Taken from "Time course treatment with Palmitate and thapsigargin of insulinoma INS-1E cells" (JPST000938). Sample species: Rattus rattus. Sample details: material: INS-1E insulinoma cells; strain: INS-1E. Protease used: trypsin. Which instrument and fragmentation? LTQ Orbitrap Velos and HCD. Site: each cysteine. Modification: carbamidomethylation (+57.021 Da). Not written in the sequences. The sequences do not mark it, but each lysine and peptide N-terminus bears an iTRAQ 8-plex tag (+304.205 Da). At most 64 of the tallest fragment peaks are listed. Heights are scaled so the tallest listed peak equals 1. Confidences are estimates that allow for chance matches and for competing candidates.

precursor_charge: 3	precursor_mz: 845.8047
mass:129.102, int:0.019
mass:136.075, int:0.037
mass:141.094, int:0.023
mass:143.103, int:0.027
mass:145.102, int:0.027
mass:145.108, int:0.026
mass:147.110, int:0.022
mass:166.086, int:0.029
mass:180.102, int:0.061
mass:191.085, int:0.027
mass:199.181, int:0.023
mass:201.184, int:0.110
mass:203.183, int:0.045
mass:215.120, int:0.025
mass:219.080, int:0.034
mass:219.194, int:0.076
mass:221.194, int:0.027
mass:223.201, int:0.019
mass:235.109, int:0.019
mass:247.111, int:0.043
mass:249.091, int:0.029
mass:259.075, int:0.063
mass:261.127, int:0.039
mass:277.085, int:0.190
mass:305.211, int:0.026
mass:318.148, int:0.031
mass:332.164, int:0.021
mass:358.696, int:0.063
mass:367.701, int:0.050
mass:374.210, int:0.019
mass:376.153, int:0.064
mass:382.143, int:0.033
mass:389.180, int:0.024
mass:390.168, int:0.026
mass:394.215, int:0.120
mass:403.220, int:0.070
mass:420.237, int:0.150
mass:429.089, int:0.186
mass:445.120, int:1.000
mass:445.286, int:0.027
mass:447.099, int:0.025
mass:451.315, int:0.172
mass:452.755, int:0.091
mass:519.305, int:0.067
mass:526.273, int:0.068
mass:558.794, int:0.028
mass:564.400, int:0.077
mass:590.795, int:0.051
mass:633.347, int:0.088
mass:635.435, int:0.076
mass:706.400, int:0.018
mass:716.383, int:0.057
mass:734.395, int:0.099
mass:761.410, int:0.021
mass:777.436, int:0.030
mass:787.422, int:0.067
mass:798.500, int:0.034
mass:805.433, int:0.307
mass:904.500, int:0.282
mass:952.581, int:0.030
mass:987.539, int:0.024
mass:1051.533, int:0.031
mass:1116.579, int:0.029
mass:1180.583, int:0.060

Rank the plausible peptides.
- DVNTAVM(ox)ELLIM(ox)AYALK 0.99

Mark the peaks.
451.315,y1
564.400,y2
635.435,y3
798.500,y4
420.237,b1
519.305,b2
633.347,b3
734.395,b4
805.433,b5
904.500,b6
1051.533,b7
1180.583,b8
952.581,y6-CH4SO
716.383,b4-H2O
787.422,b5-H2O
987.539,b7-CH4SO
1116.579,b8-CH4SO
706.400,a4
777.436,a5
318.148,int. AVM(ox)
332.164,int. IM(ox)A
374.210,int. LIM(ox)
376.153,int. VM(ox)E
382.143,int. M(ox)AY
390.168,int. M(ox)EL
136.075,imm Y
305.211,intact tag

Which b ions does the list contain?
b1, b2, b3, b4, b5, b6, b7 and b8.